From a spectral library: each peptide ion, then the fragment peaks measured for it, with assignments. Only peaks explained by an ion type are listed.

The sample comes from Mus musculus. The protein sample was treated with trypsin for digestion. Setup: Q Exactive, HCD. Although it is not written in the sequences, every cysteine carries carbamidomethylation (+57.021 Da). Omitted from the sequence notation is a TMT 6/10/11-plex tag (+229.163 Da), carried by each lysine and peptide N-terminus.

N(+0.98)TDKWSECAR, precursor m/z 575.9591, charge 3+
112.087 = 104 R-NH3 immonium; 133.043 = 65 C(cam) immonium; 158.093 = 171 y1-NH3; 159.091 = 56 W immonium; 175.119 = 407 y1; 230.170 = 670 tag ion; 232.075 = 38 int. CA; 246.156 = 58 y2
345.197 = 1000 b1; 389.160 = 42 y3-NH3; 406.187 = 160 y3; 459.769 = 96 b4(2+); 535.228 = 39 y4; 552.809 = 62 b5(2+); 561.272 = 204 b3; 583.303 = 293 y7(2+)
587.320 = 56 b6-H2O(2+); 596.325 = 57 b6(2+); 622.262 = 84 y5; 660.846 = 72 b7(2+); 691.340 = 257 y9(2+); 691.842 = 271 y9(2+) 13C; 808.343 = 46 y6
Chance of being right: 0.99

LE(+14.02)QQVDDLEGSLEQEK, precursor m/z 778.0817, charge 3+
101.072 = 114 Q immonium; 102.056 = 91 E immonium; 145.061 = 35 int. GS; 173.129 = 94 int. SL-CO; 183.113 = 88 int. SL-H2O; 201.124 = 152 int. SL; 215.103 = 33 int. VD; 215.139 = 92 int. LE-CO
229.118 = 56 int. DL; 230.170 = 475 tag ion; 231.061 = 51 int. DD; 240.098 = 244 int. EQ-H2O; 243.134 = 222 int. LE; 258.108 = 42 int. EQ; 300.156 = 34 int. LEG; 315.259 = 43 a1
330.130 = 104 int. VDD; 343.254 = 250 b1; 376.276 = 1000 y1; 486.313 = 447 b2; 505.319 = 585 y2; 586.377 = 46 a3; 614.371 = 405 b3; 616.349 = 235 y3-NH3
633.377 = 487 y3; 714.433 = 74 a4; 725.404 = 39 b4-NH3; 742.430 = 620 b4; 744.408 = 106 y4-H2O; 762.420 = 329 y4; 813.503 = 34 a5; 841.498 = 190 b5
875.504 = 103 y5; 956.525 = 108 b6; 1019.558 = 70 y7; 1071.553 = 505 b7; 1184.632 = 57 b8
Chance of being right: 0.90